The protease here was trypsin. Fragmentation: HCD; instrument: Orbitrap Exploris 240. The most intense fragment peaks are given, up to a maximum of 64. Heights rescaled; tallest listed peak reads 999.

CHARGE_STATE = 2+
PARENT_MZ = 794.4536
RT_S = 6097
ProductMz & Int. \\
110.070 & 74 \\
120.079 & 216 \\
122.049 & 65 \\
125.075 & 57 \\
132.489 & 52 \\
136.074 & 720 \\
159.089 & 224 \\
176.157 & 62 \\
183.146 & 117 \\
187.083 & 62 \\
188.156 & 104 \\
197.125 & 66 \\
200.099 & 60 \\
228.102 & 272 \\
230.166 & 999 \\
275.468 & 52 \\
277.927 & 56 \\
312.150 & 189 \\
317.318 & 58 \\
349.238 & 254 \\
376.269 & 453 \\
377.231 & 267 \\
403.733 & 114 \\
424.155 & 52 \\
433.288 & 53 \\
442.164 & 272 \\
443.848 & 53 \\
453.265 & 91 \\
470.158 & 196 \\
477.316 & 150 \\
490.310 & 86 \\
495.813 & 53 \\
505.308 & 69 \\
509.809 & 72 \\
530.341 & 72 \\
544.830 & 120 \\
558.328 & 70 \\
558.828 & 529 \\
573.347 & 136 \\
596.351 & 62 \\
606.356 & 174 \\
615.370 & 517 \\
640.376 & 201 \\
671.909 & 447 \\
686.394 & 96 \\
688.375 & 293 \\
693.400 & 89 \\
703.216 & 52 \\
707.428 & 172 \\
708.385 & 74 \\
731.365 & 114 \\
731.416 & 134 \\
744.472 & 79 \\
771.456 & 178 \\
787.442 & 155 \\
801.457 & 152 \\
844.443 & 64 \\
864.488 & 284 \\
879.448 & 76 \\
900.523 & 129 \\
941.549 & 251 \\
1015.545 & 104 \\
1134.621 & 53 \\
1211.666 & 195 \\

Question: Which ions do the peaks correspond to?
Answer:
376.269 y(1)
477.316 y(2)
640.376 y(3)
787.442 y(4)
900.523 y(5)
1015.545 y(6)
1211.666 y(8)
377.231 b(1)
573.347 b(3)
688.375 b(4)
801.457 b(5)
349.238 a(1)
312.150 int PVD
120.079 immonium F
136.074 immonium Y
230.166 cleaved tag

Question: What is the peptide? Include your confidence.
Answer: [TMT6plex]-FPVDIFYTK[TMT6plex] 99%

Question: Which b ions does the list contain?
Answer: b1, b3, b4 and b5.

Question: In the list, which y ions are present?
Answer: y1, y2, y3, y4, y5, y6 and y8.

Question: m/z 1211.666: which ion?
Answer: It is y(8) at m/z 1211.666: the last 8 residues (PVDIFYTK), charge 1+.